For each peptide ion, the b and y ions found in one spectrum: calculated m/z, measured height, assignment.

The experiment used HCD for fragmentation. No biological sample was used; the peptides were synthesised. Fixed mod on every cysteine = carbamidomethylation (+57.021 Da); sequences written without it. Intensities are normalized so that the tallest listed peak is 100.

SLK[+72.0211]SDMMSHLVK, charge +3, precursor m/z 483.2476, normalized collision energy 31
147.113	100	y1
201.123	55	b2
246.181	20	y2
292.182	6	y5++
359.265	15	y3
401.239	19	b3
423.222	7	y7++
496.324	5	y4
524.252	16	y9++
545.239	5	b9++
583.356	22	y5
603.298	15	b5
624.310	34	y10++
714.397	27	y6
734.339	12	b6
845.437	16	y7
960.464	14	y8
1047.496	13	y9

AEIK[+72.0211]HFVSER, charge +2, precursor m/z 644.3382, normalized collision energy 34
175.119	82	y1
201.087	36	b2
304.162	8	y2
314.171	6	b3
387.698	25	y6++
391.194	22	y3
487.756	15	y7++
490.262	22	y4
544.298	21	y8++
637.330	54	y5
651.346	5	b5
774.389	100	y6
798.414	11	b6

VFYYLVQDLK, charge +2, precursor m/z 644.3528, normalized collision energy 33
147.113	11	y1
247.144	78	b2
260.197	24	y2
375.224	21	y3
410.207	17	b3
503.282	32	y4
573.271	3	b4
602.351	55	y5
686.355	3	b5
715.435	69	y6
878.498	78	y7
1041.562	100	y8
1188.630	15	y9

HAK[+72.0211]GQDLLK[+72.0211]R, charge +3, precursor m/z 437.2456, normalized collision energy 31
175.119	69	y1
205.113	18	b3++
209.103	13	b2
233.624	3	b4++
244.663	4	y3++
297.653	2	b5++
355.167	12	b6++
358.719	13	y5++
375.235	72	y2
409.219	19	b3
466.241	22	b4
468.251	7	b8++
488.319	100	y3
568.309	1	b9++
594.299	15	b5
601.403	23	y4
709.326	55	b6
716.430	25	y5
822.410	5	b7
935.495	6	b8

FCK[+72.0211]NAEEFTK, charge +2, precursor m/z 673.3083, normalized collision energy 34
147.113	31	y1
248.160	39	y2
327.161	2	y5++
395.229	42	y3
411.676	4	b6++
508.222	12	b3
519.759	3	y8++
524.271	35	y4
653.314	27	y5
724.351	44	y6
838.394	93	y7
1038.510	100	y8

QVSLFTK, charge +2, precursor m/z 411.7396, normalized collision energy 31
147.113	18	y1
228.134	13	b2
248.160	23	y2
298.176	2	y5++
315.166	2	b3
395.229	33	y3
428.250	6	b4
575.319	1	b5
595.345	100	y5
676.366	1	b6

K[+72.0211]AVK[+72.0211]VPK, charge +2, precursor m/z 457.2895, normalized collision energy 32
147.113	31	y1
244.166	100	y2
272.160	26	b2
321.713	2	y5++
343.234	19	y3
371.229	27	b3
543.350	14	y4
571.345	21	b4
642.419	36	y5
670.413	7	b5
713.456	23	y6

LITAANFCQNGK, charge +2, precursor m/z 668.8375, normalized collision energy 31
147.113	21	y1
204.134	11	y2
227.175	73	b2
318.177	22	y3
328.223	24	b3
377.171	1	y6++
399.260	4	b4
434.193	4	y7++
446.236	17	y4
469.711	2	y8++
470.297	5	b5
555.753	3	y10++
584.340	3	b6
606.266	31	y5
612.296	1	y11++
753.335	34	y6
867.378	48	y7
938.415	59	y8
1009.452	41	y9
1019.498	1	b9
1110.500	100	y10
1223.584	1	y11